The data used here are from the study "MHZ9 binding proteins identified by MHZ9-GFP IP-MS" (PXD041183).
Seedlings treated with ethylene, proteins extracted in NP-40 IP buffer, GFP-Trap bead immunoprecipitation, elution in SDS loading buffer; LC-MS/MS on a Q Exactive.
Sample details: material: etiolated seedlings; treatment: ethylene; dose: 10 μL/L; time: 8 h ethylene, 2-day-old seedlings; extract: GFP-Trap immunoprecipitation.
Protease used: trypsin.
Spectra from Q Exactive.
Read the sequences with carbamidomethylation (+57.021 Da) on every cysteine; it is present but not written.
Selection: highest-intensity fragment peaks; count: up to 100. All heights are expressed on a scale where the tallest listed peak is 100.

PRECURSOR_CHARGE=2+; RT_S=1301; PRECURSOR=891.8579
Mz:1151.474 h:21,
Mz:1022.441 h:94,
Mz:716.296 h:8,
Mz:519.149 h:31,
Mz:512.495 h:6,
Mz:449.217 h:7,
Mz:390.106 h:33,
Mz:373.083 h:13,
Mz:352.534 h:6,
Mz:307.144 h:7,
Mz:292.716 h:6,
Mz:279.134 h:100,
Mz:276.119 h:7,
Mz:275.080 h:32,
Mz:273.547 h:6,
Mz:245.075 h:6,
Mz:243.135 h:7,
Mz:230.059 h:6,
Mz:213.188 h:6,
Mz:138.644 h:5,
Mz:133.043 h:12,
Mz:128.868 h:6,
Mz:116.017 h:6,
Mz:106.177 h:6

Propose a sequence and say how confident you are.
CNDELEPSQCTAACK (99%)

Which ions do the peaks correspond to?
133.043 is a1, 243.135 is internal EL, 245.075 is internal DE, 275.080 is b2, 307.144 is y2, 373.083 is b3-17, 390.106 is b3, 449.217 is y4, 519.149 is b4, 1022.441 is y9, 1151.474 is y10

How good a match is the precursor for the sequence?
With a calculated m/z of 891.8582, the error comes to -0.3 ppm.